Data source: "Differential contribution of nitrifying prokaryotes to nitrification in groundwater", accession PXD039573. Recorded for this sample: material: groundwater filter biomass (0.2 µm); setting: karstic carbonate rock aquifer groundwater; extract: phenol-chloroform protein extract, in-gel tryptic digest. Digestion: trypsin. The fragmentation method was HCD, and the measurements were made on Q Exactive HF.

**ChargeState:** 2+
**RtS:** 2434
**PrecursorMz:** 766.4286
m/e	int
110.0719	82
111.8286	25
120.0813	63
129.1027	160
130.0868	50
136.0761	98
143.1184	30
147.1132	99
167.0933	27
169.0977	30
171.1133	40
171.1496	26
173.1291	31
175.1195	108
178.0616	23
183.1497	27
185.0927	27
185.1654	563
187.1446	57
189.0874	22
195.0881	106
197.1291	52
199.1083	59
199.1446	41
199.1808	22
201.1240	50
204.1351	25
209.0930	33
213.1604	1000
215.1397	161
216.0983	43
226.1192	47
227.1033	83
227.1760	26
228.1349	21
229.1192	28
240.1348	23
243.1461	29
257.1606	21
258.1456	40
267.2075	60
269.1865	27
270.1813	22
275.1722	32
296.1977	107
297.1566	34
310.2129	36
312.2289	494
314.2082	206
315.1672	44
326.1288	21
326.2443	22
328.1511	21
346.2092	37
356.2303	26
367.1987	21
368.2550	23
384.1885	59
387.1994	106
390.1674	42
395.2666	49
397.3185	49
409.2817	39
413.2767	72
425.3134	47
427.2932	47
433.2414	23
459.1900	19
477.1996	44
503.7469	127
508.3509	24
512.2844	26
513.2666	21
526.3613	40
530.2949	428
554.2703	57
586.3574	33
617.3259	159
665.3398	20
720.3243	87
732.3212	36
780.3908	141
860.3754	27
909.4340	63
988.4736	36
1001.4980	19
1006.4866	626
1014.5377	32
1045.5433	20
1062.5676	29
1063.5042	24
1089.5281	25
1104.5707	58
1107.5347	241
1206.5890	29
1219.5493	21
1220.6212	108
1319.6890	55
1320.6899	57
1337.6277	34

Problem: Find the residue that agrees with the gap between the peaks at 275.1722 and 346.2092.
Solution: Measured gap 71.0370 versus residue mass 71.0371: a match to alanine (A).

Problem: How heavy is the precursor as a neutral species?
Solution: The value is 1530.843 Da, the product of (m/z − 1.00728) and 2.

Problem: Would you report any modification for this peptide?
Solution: No modification to report.

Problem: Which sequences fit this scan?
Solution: LVVITPEYSPSAQK (confident, 99%)

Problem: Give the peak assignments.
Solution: 129.1027: y1-H2O | 130.0868: y1-NH3 | 136.0761: immonium Y | 147.1132: y1 | 171.1133: internal TP-CO | 171.1496: internal VV-CO | 185.0927: internal SP | 185.1654: a2 | 187.1446: internal IT-CO | 197.1291: internal IT-H2O | 199.1083: internal TP | 199.1446: internal VV | 209.0930: internal PE-H2O | 213.1604: b2 | 215.1397: internal IT | 227.1033: internal PE | 257.1606: y2-H2O | 258.1456: y2-NH3 | 275.1722: y2 | 296.1977: internal VIT-H2O | 312.2289: b3 | 314.2082: internal VIT | 328.1511: internal TPE | 346.2092: y3 | 384.1885: internal PSAQ | 390.1674: internal PEY | 397.3185: a4 | 413.2767: internal VVIT | 425.3134: b4 | 433.2414: y4 | 477.1996: internal PEYS | 503.7469: y9^2 | 508.3509: b5-H2O | 512.2844: y5-H2O | 513.2666: y5-NH3 | 526.3613: b5 | 530.2949: y5 | 554.2703: y10^2 | 617.3259: y6 | 780.3908: y7 | 909.4340: y8 | 988.4736: y9-H2O | 1006.4866: y9 | 1089.5281: y10-H2O | 1107.5347: y10 | 1220.6212: y11 | 1319.6890: y12 | 1320.6899: y12 M+1

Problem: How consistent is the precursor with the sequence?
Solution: Calculated m/z 766.4220 implies an error of +8.7 ppm.

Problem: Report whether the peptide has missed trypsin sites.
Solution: No missed cleavages.